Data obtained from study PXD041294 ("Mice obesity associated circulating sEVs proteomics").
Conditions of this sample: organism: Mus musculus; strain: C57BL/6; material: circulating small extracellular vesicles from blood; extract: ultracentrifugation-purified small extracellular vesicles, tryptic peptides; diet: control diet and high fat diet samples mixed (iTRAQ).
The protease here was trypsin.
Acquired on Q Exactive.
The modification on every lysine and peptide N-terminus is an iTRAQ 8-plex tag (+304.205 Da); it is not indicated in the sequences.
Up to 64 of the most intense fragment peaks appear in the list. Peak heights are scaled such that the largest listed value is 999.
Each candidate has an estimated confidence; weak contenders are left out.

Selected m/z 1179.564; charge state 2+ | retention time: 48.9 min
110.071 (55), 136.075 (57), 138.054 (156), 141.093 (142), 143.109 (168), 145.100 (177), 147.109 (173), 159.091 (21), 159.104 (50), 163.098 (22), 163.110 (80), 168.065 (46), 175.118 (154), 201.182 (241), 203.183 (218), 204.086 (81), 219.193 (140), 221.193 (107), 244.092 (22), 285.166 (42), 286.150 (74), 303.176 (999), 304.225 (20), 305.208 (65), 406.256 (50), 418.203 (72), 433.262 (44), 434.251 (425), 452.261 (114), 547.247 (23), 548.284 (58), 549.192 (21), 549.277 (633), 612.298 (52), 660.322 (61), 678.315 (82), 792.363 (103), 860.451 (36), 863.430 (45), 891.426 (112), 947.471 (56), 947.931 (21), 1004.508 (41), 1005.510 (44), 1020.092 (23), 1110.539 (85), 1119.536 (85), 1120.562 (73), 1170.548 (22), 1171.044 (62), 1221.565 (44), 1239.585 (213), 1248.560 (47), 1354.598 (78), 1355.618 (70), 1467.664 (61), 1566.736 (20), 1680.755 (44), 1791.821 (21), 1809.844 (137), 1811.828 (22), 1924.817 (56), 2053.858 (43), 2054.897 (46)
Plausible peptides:
* EN[+0.9840]ENVIN[+0.9840]EYSSILEDQR | high
PTMs: deamidation on N2 and deamidation on N7; Theoretical neutral mass: 2357.1177 Da; Intensity explained: 62%; Observed mass: 2357.113 Da
Fragment assignments:
* 136.075 = Y immonium
* 175.118 = y1
* 244.092 = EN internal
* 285.166 = y2-H2O
* 286.150 = y2-NH3
* 303.176 = y2
* 305.208 = tag ion
* 406.256 = a1
* 418.203 = y3
* 434.251 = b1
* 547.247 = y4
* 549.277 = b2
* 660.322 = y5
* 678.315 = b3
* 792.363 = b4
* 860.451 = y7
* 863.430 = a5
* 891.426 = b5
* 947.471 = y8
* 1004.508 = b6
* 1005.510 = b6 13C
* 1110.539 = y9
* 1119.536 = b7
* 1170.548 = p-H2O^2+
* 1171.044 = p-NH3^2+
* 1221.565 = y10-H2O
* 1239.585 = y10
* 1248.560 = b8
* 1354.598 = y11
* 1467.664 = y12
* 1566.736 = y13
* 1680.755 = b12-H2O
* 1791.821 = y15-H2O
* 1809.844 = y15